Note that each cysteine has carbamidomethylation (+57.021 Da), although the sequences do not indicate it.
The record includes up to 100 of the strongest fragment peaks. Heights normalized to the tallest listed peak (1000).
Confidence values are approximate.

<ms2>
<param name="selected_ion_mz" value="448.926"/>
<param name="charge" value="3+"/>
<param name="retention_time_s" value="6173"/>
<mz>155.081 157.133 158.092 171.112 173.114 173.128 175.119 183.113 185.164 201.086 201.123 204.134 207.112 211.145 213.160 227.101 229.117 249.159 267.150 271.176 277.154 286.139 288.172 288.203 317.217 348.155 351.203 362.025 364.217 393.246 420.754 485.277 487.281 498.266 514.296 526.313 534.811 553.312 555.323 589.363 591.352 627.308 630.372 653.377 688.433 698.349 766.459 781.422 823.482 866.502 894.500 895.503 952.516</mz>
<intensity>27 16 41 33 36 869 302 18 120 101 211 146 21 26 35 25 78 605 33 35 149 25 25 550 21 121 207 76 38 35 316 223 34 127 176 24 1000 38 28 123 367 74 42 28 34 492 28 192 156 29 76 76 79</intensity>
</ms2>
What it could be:
  YLVEGIRPEIR, secure, 99%
PTMs: none; Share of listed intensity explained: 59%; Bonds covered: 7 of 10; From protein: Glutamate synthase domain-containing protein (PA3602, Q9HY24); Order not fixed by the main ion series: G5-R7, P8-E9
Assignments: 158.092: y1-17, 171.112: int(GI), 175.119: y1, 185.164: int(LV-28), 201.123: int(VE-28), 213.160: int(LV), 227.101: int(PE), 229.117: int(VE), 249.159: a2, 271.176: y2-17, 277.154: b2, 286.139: int(VEG), 288.203: y2, 420.754: y7(2+), 485.277: y8(2+), 514.296: y4, 534.811: y9(2+), 591.352: y10(2+), 653.377: y5-17, 766.459: y6-17, 823.482: y7-17, 952.516: y8-17

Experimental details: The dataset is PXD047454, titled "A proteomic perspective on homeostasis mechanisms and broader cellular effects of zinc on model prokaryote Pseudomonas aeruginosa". The sample under study is from Pseudomonas aeruginosa PAO1. The peptides result from digestion with trypsin. Data were collected on Q Exactive.